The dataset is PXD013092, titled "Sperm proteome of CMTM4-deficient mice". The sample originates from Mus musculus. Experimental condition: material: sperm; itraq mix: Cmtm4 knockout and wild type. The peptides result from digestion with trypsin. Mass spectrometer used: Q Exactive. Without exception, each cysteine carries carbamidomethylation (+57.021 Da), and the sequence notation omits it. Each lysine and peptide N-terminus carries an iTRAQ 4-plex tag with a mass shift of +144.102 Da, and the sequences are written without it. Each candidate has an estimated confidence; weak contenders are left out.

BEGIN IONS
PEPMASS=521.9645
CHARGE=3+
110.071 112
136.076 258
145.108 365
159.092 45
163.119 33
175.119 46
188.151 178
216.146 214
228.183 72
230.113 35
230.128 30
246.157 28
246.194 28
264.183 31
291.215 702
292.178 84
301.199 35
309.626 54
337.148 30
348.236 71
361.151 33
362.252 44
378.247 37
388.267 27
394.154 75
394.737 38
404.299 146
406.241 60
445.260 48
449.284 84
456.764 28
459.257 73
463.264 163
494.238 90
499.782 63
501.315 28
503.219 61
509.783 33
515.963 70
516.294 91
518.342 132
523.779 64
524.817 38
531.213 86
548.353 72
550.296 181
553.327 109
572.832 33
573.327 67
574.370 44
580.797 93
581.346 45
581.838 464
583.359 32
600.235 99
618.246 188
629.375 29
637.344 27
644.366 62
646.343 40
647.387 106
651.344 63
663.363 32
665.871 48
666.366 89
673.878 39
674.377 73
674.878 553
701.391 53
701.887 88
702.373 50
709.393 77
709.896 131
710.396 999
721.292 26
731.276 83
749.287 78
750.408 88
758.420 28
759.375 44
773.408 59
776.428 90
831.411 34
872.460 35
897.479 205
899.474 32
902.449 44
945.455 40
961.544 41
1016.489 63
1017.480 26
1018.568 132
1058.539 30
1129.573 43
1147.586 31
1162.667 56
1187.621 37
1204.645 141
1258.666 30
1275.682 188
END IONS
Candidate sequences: {"AWGGKEENLK": "99%"}
Mods: only the fixed ones; Calculated mass: 1562.8782 Da; Error: -4.2 ppm; Matched intensity: 41%; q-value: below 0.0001; Protein match: Fructose-bisphosphate aldolase (Aldoart1, A6ZI46); Observed mass: 1562.872 Da; Order not fixed by the main ion series: none
Annotated peaks: [(145.11, "cleaved tag"), (159.09, "imm W"), (188.15, "a1"), (216.15, "b1"), (291.22, "y1"), (394.74, "b5++"), (404.30, "y2"), (459.26, "b6++"), (501.32, "y3-NH3"), (515.96, "precursor-H2O+++"), (516.29, "precursor-NH3+++"), (518.34, "y3"), (523.78, "b7++"), (524.82, "y6++"), (553.33, "y7++"), (572.83, "y8-H2O++"), (573.33, "y8-NH3++"), (580.80, "b8++"), (581.84, "y8++"), (629.38, "y4-H2O"), (637.34, "b9++"), (647.39, "y4"), (665.87, "y9-H2O++"), (666.37, "y9-NH3++"), (674.88, "y9++"), (758.42, "y5-H2O"), (776.43, "y5"), (1162.67, "y8")]